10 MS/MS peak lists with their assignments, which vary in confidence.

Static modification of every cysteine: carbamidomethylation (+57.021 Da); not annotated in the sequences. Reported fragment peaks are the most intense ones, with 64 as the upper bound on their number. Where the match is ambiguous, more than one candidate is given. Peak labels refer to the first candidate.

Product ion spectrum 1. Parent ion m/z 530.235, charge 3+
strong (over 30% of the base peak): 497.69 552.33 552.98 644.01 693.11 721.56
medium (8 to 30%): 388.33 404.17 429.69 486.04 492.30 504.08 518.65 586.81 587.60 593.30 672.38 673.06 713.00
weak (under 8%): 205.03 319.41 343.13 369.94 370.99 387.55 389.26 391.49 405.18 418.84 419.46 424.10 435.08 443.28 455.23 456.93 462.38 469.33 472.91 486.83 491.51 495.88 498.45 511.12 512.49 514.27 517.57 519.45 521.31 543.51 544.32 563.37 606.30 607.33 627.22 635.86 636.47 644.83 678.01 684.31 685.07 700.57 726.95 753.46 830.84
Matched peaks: y4 = 404.17, y6 +SD = 606.30, y7 +F = 753.46, y8^2+ +R = 455.23, y9^2+ +P = 504.08, y10^2+ +P = 552.33, y11^2+ +S[Phospho] = 635.86, y12^2+ +N = 693.11, y13^2+ +G = 721.56, b2 +FG = 205.03, b4 +NS[Phospho] = 486.04, b8^2+ = 492.30, b10^2+ +SD = 593.30, y11-H3PO4^2+ = 586.81, y12-H3PO4^2+ = 644.01, b4-H3PO4 = 388.33, b7-H3PO4^2+ = 369.94, b8-H3PO4^2+ = 443.28, b10-H3PO4^2+ = 544.32, b12^2+ or y13-H3PO4^2+ = 672.38, prec-H3PO4^3+ = 497.69, b4-H3PO4 iso1 = 389.26, y4 iso1 = 405.18
Potential peptides:
  FGNS[Phospho]PPRFSDASAR [secure, 99%]

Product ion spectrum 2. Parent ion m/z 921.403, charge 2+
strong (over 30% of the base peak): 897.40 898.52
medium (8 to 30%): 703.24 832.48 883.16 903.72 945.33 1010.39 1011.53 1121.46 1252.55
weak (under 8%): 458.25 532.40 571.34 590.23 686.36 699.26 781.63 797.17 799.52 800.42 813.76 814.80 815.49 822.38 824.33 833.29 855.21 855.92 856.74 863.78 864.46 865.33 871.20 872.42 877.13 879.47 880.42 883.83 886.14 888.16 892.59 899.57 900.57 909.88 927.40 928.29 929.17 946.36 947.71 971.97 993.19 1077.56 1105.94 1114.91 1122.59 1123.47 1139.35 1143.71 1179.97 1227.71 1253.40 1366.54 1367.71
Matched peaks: y5 = 532.40, y6 +S[Phospho] = 699.26, y8 +PT = 897.40, y9 +I = 1010.39, y11 +IE = 1252.55, y12 +N = 1366.54, b5 = 590.23, b6 +I = 703.24, b7 +E = 832.48, b8 +I = 945.33, y8-H2O = 879.47, y10-H2O = 1121.46, b6-NH3 = 686.36, b8-H2O = 927.40, b8-NH3 = 928.29, b7 iso1 = 833.29, y8 iso1 = 898.52, b8-NH3 iso1 = 929.17, b8 iso1 = 946.36, y9 iso1 = 1011.53, y10-H2O iso1 = 1122.59, y11 iso1 = 1253.40, y12 iso1 = 1367.71
Potential peptides:
  DCSLNIEIPTS[Phospho]PSSNK [probable, 85%]
  DCSLNIEIPTSPS[Phospho]SNK [outside chance, 5%]
  DCSLNIEIPTSPSS[Phospho]NK [outside chance, 5%]
Same sequence; the site is what is uncertain.

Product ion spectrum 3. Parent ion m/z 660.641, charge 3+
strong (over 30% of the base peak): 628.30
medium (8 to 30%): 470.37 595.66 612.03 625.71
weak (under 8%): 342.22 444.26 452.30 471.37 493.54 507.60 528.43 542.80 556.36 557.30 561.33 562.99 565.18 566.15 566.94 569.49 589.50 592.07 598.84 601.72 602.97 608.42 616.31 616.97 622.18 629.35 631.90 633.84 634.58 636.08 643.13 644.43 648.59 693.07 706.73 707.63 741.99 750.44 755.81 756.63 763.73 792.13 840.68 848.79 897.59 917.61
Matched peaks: y4 = 470.37, y11^2+ = 616.31, b17^3+ = 612.03, y15-H3PO4^2+ = 792.13, y17-H2O^3+ = 625.71, b8-H3PO4 = 750.44, b12-H3PO4^2+ = 592.07, prec-H3PO4^3+ = 628.30, y4 iso1 = 471.37
Potential peptides:
  SVLGPKS[Phospho]VHGS[Phospho]AMVPPEK [uncertain, 55%]
  S[Phospho]VLGPKSVHGS[Phospho]AMVPPEK [uncertain, 45%]
Same sequence; the site is what is uncertain.

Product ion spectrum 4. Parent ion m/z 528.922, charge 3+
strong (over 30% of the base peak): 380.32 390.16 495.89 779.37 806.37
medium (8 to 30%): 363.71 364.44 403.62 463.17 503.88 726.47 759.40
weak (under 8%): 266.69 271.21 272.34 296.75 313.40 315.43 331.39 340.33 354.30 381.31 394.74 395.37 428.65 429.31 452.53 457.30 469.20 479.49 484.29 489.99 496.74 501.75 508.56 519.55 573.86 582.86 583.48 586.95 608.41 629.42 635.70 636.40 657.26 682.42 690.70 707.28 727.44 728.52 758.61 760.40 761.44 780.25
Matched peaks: y7 = 779.37, y7^2+ = 390.16, b7 = 707.28, b8 +V = 806.37, b8^2+ = 403.62, b10^2+ +PV = 501.75, y7 iso1 = 780.25
Potential peptides:
  EAHAGQLVPVGSS[Phospho]PR [probable, 90%]
  EAHAGQLVPVGS[Phospho]SPR [outside chance, 5%]
Same sequence; the site is what is uncertain.

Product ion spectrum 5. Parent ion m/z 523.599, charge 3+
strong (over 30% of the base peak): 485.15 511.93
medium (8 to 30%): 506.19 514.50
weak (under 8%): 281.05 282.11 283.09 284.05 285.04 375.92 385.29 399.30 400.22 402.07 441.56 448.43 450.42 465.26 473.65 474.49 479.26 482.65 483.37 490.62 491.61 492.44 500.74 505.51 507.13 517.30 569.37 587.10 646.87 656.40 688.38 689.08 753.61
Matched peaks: y5 = 569.37, y9^2+ = 474.49, y11^2+ +PK = 587.10
Potential peptides:
  QTS[Phospho]PKPPPSPSPLR [favoured, 80%]
  QT[Phospho]SPKPPPSPSPLR [outside chance, 10%]
Same sequence; the site is what is uncertain.

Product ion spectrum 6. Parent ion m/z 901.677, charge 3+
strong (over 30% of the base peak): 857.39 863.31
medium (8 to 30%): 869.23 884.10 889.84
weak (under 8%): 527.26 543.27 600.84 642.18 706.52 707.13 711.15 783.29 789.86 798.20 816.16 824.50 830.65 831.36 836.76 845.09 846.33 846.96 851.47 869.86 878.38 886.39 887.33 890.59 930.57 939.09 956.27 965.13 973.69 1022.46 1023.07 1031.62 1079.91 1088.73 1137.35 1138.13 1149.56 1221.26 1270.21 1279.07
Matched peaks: y9^2+ = 543.27, y12^2+ +PND = 706.52, y13^2+ +S[Phospho] = 789.86, y16^2+ +SPN = 939.09, y17^2+ +S[Phospho] = 1022.46, y18^2+ +D = 1079.91, y19^2+ +D = 1137.35, y15-H3PO4^2+ = 846.33, y17-H3PO4^2+ = 973.69, y19-H3PO4^2+ = 1088.73, b6-H2O = 642.18, prec-H3PO4^3+ = 869.23
Potential peptides:
  EQGDDDS[Phospho]SPNS[Phospho]PNDRTESSHLQK [probable, 85%]
  EQGDDDSS[Phospho]PNS[Phospho]PNDRTESSHLQK [outside chance, 10%]
Same sequence; the site is what is uncertain.

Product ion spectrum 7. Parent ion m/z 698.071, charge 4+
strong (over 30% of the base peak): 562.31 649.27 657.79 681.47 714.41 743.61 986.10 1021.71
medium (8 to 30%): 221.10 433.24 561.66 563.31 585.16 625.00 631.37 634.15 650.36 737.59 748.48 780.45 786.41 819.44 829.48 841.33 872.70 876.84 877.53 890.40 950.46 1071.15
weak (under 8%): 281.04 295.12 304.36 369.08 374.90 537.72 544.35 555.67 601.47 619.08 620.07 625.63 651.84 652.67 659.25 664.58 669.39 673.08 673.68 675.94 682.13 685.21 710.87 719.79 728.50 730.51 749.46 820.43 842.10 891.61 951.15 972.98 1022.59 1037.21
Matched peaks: y3 +EER = 433.24, y4 +E = 562.31, y5 +S = 649.27, y6 +V = 748.48, y6^2+ = 374.90, y7 +A = 819.44, y8 +A = 890.40, b15^2+ = 841.33, b15^3+ = 561.66, b16^2+ +A = 876.84, b16^3+ = 585.16, b17^2+ +F = 950.46, b17^3+ = 634.15, b18^2+ +A = 986.10, b18^3+ = 657.79, b19^2+ +A = 1021.71, b19^3+ = 681.47, b20^2+ +V = 1071.15, b20^3+ = 714.41, b21^3+ +S = 743.61, b22^3+ +E = 786.41, b23^3+ +E = 829.48, b24^3+ +E = 872.70, y4-H2O = 544.35, y5-H2O = 631.37, y4 iso1 = 563.31, y5 iso1 = 650.36, y6 iso1 = 749.46, y7 iso1 = 820.43
Potential peptides:
  KRS[Phospho]APTT[Phospho]PINQNAAAAFAAVSEEER [uncertain, 60%]
  KRSAPT[Phospho]T[Phospho]PINQNAAAAFAAVSEEER [outside chance, 25%]
  KRS[Phospho]APT[Phospho]TPINQNAAAAFAAVSEEER [outside chance, 10%]
Same sequence; the site is what is uncertain.

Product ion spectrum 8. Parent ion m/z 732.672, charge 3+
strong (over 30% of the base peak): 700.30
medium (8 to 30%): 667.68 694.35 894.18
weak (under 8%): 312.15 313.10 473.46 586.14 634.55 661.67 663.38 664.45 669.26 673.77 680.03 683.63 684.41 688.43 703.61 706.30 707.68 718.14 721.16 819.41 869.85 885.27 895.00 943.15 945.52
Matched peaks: y2 +HR = 312.15, y10^2+ = 586.14, y12^2+ +PS[Phospho] = 718.14, b16^2+ = 943.15, b16-H3PO4^2+ = 894.18, prec-H3PO4^3+ = 700.30
Potential peptides:
  [Acetyl]-SS[Phospho]HTNLPS[Phospho]PKPVPKPDHR [uncertain, 40%]
  [Acetyl]-S[Phospho]SHTNLPS[Phospho]PKPVPKPDHR [outside chance, 35%]
  [Acetyl]-SSHT[Phospho]NLPS[Phospho]PKPVPKPDHR [outside chance, 15%]
Same sequence; the site is what is uncertain.

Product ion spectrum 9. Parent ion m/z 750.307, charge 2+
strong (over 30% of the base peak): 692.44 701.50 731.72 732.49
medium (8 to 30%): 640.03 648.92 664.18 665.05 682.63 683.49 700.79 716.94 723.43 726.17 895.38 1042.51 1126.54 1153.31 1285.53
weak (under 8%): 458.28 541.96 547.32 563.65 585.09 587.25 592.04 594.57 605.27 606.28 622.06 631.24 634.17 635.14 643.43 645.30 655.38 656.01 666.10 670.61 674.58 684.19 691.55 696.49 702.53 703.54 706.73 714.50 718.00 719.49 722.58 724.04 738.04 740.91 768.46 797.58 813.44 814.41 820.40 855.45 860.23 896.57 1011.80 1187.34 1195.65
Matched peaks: y5 = 645.30, y6 +S = 732.49, y7 +Y = 895.38, y8 +F = 1042.51, y10 +DQ = 1285.53, b4 = 458.28, b5 +F = 605.27, b6 +Y = 768.46, b7 +S = 855.45, b9 +RD = 1126.54, y5-H3PO4 = 547.32, b5-H2O = 587.25, b10-H3PO4 = 1195.65, b11-H3PO4^2+ = 648.92, prec-H3PO4^2+ = 701.50, y7 iso1 = 896.57
Potential peptides:
  TLDQFYSRDS[Phospho]TS [favoured, 70%]
  TLDQFYSRDST[Phospho]S [outside chance, 25%]
Same sequence; the site is what is uncertain.

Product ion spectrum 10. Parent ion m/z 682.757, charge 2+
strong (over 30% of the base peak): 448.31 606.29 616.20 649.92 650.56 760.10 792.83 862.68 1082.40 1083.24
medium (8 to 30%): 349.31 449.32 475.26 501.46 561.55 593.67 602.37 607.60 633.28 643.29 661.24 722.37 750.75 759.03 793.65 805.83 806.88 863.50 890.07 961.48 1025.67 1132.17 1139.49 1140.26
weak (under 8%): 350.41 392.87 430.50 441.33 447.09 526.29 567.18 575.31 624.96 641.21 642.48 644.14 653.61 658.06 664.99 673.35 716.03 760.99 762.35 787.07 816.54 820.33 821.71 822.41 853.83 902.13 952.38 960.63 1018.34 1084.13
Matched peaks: y5 = 606.29, b6 = 759.03, b7 +M = 890.07, b9 +QN = 1132.17, b4-H3PO4 = 447.09, b6-H3PO4 = 661.24
Potential peptides:
  FTS[Phospho]EDVMQNVD [uncertain, 60%]
  FT[Phospho]SEDVMQNVD [outside chance, 30%]
Same sequence; the site is what is uncertain.

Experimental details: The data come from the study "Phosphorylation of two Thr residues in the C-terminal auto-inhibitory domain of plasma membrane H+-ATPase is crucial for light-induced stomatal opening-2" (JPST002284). Source organism: Arabidopsis thaliana. Guard cell protoplasts, TCA precipitation, urea lysis, reduction/alkylation, Lys-C/trypsin digestion, HAMMOC titania phosphopeptide enrichment, nanoLC C18 (80 min gradient), LTQ-Orbitrap DDA. Proteins were subjected to digestion with trypsin. Note that the instrument was LTQ Orbitrap. Low-resolution MS/MS; allow 0.5 m/z on fragment masses.